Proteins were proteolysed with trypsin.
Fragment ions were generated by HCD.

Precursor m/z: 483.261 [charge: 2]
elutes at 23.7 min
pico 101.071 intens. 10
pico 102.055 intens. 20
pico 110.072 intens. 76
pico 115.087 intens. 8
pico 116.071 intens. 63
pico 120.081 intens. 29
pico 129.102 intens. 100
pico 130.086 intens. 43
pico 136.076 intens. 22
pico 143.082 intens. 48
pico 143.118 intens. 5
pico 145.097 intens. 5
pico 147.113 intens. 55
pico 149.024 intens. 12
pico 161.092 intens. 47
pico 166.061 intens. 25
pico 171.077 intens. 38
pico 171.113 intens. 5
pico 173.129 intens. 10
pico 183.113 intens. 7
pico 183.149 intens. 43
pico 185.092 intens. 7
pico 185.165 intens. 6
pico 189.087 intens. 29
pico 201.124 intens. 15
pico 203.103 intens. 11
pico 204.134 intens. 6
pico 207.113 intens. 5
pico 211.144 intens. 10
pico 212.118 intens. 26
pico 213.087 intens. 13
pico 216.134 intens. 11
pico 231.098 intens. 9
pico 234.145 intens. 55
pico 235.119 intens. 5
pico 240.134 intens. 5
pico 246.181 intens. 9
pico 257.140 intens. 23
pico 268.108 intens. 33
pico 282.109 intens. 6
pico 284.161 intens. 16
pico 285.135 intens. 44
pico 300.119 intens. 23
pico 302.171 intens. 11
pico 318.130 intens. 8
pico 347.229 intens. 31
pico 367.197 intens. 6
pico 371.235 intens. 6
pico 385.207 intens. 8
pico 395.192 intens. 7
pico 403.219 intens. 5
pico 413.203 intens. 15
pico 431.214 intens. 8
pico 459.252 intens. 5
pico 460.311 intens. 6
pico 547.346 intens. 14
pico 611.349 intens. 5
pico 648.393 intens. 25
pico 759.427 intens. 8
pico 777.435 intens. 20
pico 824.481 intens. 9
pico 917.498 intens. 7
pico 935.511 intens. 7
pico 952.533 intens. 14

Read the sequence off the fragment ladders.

Precursor record: m/z 483.261 | charge 2+ | neutral mass 964.507 Da.

y ions in order from the C-terminus, measured from water plus a proton (19.018):
y1 147.113: +128.095 = K
y2 234.145: +87.032 = S
y3 347.229: +113.084 = L/I
y4 460.311: +113.082 = L/I
y5 547.346: +87.035 = S
y6 648.393: +101.047 = T
y7 777.435: +129.042 = E
From: last y ion; to: whole peptide (MH+); difference: 188.08 = a mass that would fit G + M, or S + T

Series: b; read from: N-terminus; start: a proton (1.007):
b2 189.087: +188.080 = a mass that would fit G + M, or S + T
b3 318.130: +129.043 = E

Sequence with mass gaps: [188.080 Da]ETSLLSK. L = Leu or Ile.

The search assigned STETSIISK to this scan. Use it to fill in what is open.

188.080 Da is ST, whose residues add up to 188.080.
Whole peptide: calculated 964.508 Da, measured 964.507.

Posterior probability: 99%
Assigned peaks: imm. E 102.055, y1-H2O 129.102, y1-NH3 130.086, y1 147.113, a2 161.092, b2-H2O 171.077, b2 189.087, y2-H2O 216.134, y2 234.145, internal TSI-H2O 284.161, b3-H2O 300.119, internal TSI 302.171, b3 318.130, y3 347.229, internal ETSI 431.214, y4 460.311, y5 547.346, y6 648.393, y7-H2O 759.427, y7 777.435